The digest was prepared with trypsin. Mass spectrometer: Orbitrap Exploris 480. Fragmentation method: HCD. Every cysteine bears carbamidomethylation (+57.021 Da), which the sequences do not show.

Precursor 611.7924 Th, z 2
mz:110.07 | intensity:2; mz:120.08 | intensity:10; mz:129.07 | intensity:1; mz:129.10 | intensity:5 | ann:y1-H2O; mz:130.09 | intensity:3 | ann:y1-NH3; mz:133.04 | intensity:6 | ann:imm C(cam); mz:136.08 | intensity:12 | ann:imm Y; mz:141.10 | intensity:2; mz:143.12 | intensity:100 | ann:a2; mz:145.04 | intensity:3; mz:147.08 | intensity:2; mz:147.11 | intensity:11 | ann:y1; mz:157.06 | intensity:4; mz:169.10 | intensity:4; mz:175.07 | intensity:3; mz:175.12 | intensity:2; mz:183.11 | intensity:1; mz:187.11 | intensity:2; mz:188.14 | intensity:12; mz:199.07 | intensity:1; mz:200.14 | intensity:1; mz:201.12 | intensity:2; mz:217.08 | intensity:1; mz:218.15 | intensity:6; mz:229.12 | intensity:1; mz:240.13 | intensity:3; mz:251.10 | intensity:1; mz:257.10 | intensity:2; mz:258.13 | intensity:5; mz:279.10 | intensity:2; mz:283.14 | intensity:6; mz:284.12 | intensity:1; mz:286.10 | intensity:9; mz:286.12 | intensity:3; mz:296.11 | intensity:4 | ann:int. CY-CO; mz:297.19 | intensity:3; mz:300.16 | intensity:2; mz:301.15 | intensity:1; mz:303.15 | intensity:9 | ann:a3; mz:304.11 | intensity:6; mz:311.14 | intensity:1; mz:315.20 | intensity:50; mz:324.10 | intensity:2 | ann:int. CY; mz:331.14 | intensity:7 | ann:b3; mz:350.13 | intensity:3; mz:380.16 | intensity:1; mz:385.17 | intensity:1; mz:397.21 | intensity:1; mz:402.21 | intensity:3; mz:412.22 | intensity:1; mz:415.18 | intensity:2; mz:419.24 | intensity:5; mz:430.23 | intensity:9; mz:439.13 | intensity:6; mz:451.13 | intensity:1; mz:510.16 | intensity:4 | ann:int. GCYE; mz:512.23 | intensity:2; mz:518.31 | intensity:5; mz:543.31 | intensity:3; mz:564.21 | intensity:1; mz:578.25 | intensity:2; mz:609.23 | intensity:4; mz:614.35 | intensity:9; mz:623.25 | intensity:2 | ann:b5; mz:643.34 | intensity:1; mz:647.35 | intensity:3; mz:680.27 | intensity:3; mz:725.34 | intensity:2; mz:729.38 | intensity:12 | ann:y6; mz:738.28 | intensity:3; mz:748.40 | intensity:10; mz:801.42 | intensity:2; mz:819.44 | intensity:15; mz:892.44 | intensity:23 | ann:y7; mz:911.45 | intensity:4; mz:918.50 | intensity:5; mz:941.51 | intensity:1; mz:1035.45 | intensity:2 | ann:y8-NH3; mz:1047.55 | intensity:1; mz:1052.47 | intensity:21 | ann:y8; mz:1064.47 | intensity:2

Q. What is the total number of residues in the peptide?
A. 10 residues.

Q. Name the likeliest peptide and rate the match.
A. LGCYELEPNK
Est. probability: 95%